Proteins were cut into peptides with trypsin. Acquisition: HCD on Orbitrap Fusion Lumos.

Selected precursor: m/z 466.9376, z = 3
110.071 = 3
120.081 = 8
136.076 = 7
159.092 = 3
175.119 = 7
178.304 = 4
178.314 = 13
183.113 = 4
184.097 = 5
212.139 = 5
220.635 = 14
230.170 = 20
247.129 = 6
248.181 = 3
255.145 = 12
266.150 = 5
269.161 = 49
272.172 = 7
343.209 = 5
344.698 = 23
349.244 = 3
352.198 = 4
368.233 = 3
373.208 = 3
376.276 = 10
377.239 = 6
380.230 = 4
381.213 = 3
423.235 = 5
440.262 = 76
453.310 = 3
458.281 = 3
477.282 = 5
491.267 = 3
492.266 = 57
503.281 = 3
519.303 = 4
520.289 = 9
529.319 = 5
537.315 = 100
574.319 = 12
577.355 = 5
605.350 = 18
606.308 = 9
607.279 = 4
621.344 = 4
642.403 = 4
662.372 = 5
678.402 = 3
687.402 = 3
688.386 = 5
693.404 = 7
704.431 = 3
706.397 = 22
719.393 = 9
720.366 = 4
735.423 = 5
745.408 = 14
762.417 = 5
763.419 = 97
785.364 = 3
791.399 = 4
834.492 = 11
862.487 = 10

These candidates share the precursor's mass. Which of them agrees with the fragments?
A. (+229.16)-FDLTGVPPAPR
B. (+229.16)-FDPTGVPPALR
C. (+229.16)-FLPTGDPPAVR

Answer: A
Matched b and y ions per candidate: 14 for A, 3 for B and 2 for C.

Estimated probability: 99%
Ion assignments:
- 537.315: y(5)
- 763.419: b(5)
- 440.262: y(4)
- 492.266: b(2)
- 269.161: y(5)^2
- 706.397: b(4)
- 230.170: whole tag
- 605.350: b(3)
- 745.408: b(5)-H2O
- 220.635: y(4)^2
- 255.145: y(2)-NH3
- 834.492: a(6)
- 862.487: b(6)
- 520.289: y(5)-NH3
- 120.081: imm(F)
- 272.172: y(2)
- 693.404: y(7)
- 175.119: y(1)
- 377.239: b(1)
- 735.423: a(5)
- 266.150: PPA internal
- 423.235: y(4)-NH3
- 343.209: y(3)
- 577.355: a(3)
- 688.386: b(4)-H2O
- 678.402: a(4)
- 349.244: a(1)